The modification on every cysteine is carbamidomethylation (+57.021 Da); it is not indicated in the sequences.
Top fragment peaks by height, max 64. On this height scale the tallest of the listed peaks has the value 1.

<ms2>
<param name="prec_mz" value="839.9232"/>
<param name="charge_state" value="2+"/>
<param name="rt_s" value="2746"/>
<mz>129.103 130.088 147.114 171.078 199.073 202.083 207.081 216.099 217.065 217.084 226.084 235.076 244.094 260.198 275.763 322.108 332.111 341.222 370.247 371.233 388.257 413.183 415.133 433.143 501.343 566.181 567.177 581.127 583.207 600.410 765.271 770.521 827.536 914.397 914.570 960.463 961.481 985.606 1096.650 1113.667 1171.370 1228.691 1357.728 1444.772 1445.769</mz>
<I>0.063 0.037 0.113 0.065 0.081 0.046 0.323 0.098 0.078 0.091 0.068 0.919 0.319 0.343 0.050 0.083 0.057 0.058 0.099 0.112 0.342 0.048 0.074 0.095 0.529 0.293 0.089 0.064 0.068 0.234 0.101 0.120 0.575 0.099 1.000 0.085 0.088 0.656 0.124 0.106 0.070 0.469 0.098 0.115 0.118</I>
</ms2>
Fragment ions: 129.103 (y1-18), 130.088 (y1-17), 147.114 (y1), 171.078 (b2-64), 199.073 (internal SE-18), 202.083 (internal SGG), 207.081 (a2), 216.099 (internal ASG), 217.065 (b2-18), 217.084 (internal SE), 235.076 (b2), 244.094 (internal DQ), 260.198 (y2), 322.108 (b3), 332.111 (internal SED), 341.222 (internal VLQ), 370.247 (y3-18), 371.233 (y3-17), 388.257 (y3), 433.143 (b4-18), 501.343 (y4), 566.181 (b5), 600.410 (y5), 765.271 (b7), 770.521 (y7), 827.536 (y8), 914.570 (y9), 985.606 (y10), 1096.650 (y11-17), 1113.667 (y11), 1228.691 (y12), 1357.728 (y13), 1444.772 (y14), 1445.769 (y14+i)
Top hit: M[+15.9949]SSEDQASGGIVLQLK 99%
PTMs: oxidation on M1
Formula: C69H119N19O27S
Error: +4.5 ppm
Explained intensity: 91%
Protein: Complement C1q and tumor necrosis factor-related protein 9A (C1QTNF9, P0C862)
Species: Homo sapiens
Measured neutral mass: 1677.832 Da
Residues whose order the peaks leave open: M1-S2, G10-I11

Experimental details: This sample is of Homo sapiens origin. Fragmentation = HCD.